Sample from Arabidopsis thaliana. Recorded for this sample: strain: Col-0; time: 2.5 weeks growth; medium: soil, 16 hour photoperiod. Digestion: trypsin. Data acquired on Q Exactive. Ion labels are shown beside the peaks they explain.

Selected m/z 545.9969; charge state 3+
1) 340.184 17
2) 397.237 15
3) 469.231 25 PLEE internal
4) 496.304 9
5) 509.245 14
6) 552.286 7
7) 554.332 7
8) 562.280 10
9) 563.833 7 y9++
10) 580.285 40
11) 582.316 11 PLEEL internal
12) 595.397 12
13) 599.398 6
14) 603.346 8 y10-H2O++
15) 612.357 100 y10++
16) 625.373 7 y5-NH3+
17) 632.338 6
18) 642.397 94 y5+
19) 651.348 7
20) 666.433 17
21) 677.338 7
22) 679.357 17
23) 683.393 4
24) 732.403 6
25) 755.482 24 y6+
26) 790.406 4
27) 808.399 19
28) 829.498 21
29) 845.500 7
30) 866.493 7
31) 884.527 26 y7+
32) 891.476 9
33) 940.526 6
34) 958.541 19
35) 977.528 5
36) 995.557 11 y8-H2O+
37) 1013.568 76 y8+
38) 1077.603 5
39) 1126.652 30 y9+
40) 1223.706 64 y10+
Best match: VISIPLEELPNK(cam)VK (confidence 35%); something unlisted (confidence 65%)
Precursor neutral mass: 1634.969 Da